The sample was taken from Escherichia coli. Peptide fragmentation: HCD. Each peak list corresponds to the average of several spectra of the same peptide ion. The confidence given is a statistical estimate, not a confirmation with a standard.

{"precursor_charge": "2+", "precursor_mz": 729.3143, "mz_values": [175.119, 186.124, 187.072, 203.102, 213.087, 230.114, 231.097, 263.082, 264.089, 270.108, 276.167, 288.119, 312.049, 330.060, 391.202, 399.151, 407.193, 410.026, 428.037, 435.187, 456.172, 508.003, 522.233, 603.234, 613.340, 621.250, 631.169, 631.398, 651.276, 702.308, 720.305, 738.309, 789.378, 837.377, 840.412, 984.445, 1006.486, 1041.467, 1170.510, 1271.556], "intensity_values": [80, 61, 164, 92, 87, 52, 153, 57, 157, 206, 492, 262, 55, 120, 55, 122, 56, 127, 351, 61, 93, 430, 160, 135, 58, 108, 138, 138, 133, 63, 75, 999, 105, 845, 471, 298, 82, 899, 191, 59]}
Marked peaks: 175.12 is y1, 187.07 is b2, 203.10 is int. TE-CO, 213.09 is int. TE-H2O, 231.10 is int. TE, 270.11 is b3-H2O, 276.17 is y2, 288.12 is b3, 391.20 is int. GFVS, 399.15 is b4-H2O, 435.19 is int. TEGF, 456.17 is b5-H2O, 522.23 is y4, 603.23 is b6-H2O, 621.25 is b6, 651.28 is y5, 702.31 is b7-H2O, 738.31 is y6, 837.38 is y7, 984.45 is y8, 1041.47 is y9, 1170.51 is y10, 1271.56 is y11
Possible peptides:
1) ADTEGFVSEMDTR - firm
Calculated monoisotopic mass: 1456.6140 Da; Share of listed intensity explained: 69%; Bond coverage: 10 of 12